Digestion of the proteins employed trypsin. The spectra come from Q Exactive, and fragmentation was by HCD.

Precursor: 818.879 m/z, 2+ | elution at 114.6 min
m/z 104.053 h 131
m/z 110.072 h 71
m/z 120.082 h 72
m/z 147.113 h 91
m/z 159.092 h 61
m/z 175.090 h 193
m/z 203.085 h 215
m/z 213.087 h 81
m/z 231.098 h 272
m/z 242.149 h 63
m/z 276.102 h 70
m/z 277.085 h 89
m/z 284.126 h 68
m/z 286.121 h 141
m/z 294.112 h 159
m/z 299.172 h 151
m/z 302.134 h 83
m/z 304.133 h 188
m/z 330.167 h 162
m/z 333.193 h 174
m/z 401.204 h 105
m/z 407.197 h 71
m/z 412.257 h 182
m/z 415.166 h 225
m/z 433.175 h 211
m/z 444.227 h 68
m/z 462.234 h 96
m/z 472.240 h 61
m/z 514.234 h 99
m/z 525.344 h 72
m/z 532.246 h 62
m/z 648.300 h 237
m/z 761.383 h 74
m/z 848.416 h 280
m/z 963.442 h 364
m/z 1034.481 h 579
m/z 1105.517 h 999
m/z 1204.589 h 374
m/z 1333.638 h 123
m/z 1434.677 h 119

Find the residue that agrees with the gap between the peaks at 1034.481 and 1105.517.
The gap equals 71.036 and corresponds to alanine (A), which has a residue mass of 71.037.

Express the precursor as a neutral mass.
It comes to 1635.743 Da, via (m/z − 1.00728) × 2.

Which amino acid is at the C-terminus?
K (lysine).

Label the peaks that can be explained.
104.05	imm M
147.11	y1
159.09	imm W
175.09	a2
203.09	b2
213.09	internal TE-H2O
231.10	internal TE
242.15	internal VAA
284.13	internal ATE-H2O
286.12	b3-H2O
302.13	internal ATE
304.13	b3
330.17	internal TEV
333.19	y2
401.20	internal ATEV
415.17	b4-H2O
433.18	b4
444.23	y3-H2O
462.23	y3
514.23	b5-H2O
532.25	b5
648.30	y5
761.38	y6
848.42	y7
963.44	y8
1034.48	y9
1105.52	y10
1204.59	y11
1333.64	y12
1434.68	y13

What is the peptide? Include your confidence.
- MATEVAADSLGEEWK | 99%